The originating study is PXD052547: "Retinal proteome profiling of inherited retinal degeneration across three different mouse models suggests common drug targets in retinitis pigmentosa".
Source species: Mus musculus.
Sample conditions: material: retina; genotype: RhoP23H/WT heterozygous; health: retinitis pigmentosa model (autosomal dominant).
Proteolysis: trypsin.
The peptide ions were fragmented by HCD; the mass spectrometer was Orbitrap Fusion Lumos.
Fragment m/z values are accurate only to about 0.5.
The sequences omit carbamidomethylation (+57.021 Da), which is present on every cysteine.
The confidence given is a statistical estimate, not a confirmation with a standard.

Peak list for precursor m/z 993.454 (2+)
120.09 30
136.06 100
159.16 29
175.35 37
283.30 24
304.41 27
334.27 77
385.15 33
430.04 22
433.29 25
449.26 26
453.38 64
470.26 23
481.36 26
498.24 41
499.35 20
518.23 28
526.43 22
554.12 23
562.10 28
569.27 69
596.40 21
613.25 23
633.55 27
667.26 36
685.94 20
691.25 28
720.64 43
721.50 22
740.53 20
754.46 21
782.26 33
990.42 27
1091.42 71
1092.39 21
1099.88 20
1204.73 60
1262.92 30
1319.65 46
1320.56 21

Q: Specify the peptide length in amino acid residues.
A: Its length is 16 residues.

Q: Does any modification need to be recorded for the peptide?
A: None to report.

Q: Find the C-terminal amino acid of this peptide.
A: R = arginine.

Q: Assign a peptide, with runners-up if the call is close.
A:
1. LGYFWDLTGIEEEEER (confident)

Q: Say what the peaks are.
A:
120.09 F immonium
136.06 Y immonium
159.16 W immonium
175.35 y1
304.41 y2
334.27 b3
433.29 y3
453.38 a4
481.36 b4
562.10 y4
667.26 b5
691.25 y5
754.46 a6
782.26 b6
990.42 y8
1091.42 y9
1092.39 y9 13C
1204.73 y10
1319.65 y11
1320.56 y11 13C

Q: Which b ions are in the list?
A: b3, b4, b5 and b6.

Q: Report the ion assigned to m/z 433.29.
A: m/z 433.29 = y3; the last 3 residues (EER), charge 1+.

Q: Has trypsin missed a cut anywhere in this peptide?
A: Count: 0.

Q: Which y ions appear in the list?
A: y1, y2, y3, y4, y5, y8, y9, y10 and y11.